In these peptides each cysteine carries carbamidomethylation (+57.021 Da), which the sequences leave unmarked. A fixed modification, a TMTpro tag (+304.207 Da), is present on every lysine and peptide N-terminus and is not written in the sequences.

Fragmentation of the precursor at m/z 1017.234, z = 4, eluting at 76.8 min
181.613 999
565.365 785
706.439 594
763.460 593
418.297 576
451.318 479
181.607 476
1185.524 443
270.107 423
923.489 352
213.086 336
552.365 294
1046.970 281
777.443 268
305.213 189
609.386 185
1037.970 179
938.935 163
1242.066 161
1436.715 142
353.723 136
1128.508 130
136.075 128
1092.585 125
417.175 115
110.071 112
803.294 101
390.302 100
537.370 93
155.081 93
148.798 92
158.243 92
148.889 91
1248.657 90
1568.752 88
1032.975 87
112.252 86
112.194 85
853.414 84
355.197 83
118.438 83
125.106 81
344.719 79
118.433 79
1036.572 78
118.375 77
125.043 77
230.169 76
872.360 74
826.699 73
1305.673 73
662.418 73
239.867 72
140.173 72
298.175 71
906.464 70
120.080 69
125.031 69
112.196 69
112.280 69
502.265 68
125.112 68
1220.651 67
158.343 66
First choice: LFPN[+0.9840]SLDQTDMHGDSEYNIMFGPDICGPGTK
Estimated confidence: 98%
Also possible: nothing close
Elemental formula: C165[13C]14H271N39[15N]4O58S3
Calculated monoisotopic mass: 4064.9091 Da
Explained intensity: 69%
Species: Homo sapiens
Observed mass: 4064.907 Da
Stretches of unproven order: S5-D7, T9-D10, M11-D14, S15-E16, M20-F21, P23-D24
Interpreted peaks: 565.365 -> b(2); 706.439 -> y(4); 763.460 -> y(5); 418.297 -> b(1); 451.318 -> y(1); 1185.524 -> b(18) 2+; 270.107 -> int(GPD); 923.489 -> y(6); 213.086 -> int(PN[+0.9840]); 552.365 -> y(2); 1046.970 -> b(16) 2+; 777.443 -> b(4); 305.213 -> tag ion; 609.386 -> y(3); 1037.970 -> b(16)-H2O 2+; 938.935 -> b(14) 2+; 1242.066 -> b(19) 2+; 1436.715 -> b(10); 353.723 -> y(4) 2+; 1128.508 -> b(17) 2+; 136.075 -> imm(Y); 1092.585 -> b(7); 417.175 -> int(FGPD); 110.071 -> imm(H); 390.302 -> a(1); 537.370 -> a(2); 155.081 -> int(GP); 1248.657 -> y(9); 344.719 -> y(4)-H2O 2+; 1036.572 -> y(7); 1305.673 -> y(10); 662.418 -> b(3); 906.464 -> y(6)-NH3; 120.080 -> imm(F); 1220.651 -> b(8)

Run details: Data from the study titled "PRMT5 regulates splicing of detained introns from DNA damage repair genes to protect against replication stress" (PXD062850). The sample was sourced from Homo sapiens. For digestion, trypsin was used. Instrument: Orbitrap Eclipse (fragmentation by HCD).